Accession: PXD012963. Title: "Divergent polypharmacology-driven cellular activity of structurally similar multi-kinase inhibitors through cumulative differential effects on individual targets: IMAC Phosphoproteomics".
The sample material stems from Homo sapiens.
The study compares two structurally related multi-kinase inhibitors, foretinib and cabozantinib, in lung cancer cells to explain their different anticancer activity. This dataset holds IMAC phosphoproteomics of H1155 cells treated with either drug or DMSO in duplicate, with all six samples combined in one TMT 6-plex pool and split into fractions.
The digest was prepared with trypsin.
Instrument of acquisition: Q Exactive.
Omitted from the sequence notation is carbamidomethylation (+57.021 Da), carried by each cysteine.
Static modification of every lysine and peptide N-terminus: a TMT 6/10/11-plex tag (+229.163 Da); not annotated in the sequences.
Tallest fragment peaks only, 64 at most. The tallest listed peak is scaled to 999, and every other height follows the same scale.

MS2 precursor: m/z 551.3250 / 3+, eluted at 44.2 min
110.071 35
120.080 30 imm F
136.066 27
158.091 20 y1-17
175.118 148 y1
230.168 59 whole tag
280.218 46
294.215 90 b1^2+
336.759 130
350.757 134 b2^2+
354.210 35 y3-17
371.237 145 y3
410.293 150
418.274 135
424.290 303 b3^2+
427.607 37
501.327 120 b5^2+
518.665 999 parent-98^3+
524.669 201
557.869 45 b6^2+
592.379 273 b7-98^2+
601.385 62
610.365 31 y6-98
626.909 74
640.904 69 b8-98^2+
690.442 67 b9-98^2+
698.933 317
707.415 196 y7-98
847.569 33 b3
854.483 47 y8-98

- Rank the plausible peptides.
  * KIFPGLS[Phospho]PVR	0.99